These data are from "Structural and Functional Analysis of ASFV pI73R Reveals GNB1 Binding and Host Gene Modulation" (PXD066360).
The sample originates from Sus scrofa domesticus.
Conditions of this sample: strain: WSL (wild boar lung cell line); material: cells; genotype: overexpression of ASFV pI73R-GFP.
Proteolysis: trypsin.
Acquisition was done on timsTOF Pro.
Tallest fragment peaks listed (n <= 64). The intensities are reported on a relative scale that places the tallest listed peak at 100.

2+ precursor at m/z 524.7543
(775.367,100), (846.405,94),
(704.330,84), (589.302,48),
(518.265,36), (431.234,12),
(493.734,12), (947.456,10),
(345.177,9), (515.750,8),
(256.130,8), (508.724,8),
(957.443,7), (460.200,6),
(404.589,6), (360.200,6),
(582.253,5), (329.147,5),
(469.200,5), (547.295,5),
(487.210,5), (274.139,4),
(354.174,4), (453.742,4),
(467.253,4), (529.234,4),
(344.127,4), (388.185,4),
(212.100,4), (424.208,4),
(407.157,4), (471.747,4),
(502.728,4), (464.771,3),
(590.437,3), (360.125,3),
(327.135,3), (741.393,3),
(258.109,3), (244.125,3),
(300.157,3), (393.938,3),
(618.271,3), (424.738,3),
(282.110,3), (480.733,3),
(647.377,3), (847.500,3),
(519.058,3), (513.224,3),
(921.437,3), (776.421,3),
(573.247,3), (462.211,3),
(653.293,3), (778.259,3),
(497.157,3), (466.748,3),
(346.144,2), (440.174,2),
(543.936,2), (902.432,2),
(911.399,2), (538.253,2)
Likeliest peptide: TTAADASAQGR (0.99)
Modifications: none
Elemental formula: C40H69N15O18
Precursor mass error: -0.4 ppm
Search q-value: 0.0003
Precursor neutral mass: 1047.494 Da
Annotated peaks: y3 (360.200) | y4 (431.234) | y5 (518.265) | y6 (589.302) | y7 (704.330) | y8 (775.367) | y8++ (388.185) | y9 (846.405) | y10 (947.456) | b3 (274.139) | b4 (345.177) | b5 (460.200) | b7 (618.271) | b3-H2O (256.130) | b6-H2O (513.224) | parent-H2O++ (515.750) | int AAD (258.109) | int AADA (329.147)